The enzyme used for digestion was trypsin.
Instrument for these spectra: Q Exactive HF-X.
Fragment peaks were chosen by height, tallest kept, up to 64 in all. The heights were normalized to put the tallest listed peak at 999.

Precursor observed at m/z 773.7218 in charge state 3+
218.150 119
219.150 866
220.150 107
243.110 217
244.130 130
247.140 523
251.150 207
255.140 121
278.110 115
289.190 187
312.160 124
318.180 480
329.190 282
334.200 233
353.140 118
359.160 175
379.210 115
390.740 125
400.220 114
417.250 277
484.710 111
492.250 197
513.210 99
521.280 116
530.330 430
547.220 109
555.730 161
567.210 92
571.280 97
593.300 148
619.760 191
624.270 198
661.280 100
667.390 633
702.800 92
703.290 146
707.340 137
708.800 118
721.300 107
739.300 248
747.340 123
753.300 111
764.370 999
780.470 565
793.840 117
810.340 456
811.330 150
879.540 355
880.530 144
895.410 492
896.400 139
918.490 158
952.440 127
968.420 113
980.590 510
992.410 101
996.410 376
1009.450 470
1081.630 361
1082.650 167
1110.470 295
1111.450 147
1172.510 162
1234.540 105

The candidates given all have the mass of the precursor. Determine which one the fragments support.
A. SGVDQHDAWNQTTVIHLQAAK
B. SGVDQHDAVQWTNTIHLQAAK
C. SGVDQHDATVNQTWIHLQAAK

SGVDQHDAWNQTTVIHLQAAK, candidate A. A count of matched b and y ions gives 21 for A, 14 for B and 14 for C.

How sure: 99%
Peak annotations:
ion	m/z
y2	218.150
internal-NQ	243.110
b3	244.130
internal-IH	251.150
y3	289.190
y6²⁺	334.200
b4	359.160
internal-HLQ	379.210
y7²⁺	390.740
y4-NH3	400.220
y4	417.250
y5	530.330
b10-NH3²⁺	547.220
b10²⁺	555.730
b11²⁺	619.760
b6	624.270
b12-H2O²⁺	661.280
y6	667.390
b7-H2O	721.300
b7	739.300
y7	780.470
b8	810.340
y8	879.540
b16²⁺	895.410
a9	968.420
y9	980.590
b9	996.410
y10	1081.630
b10	1110.470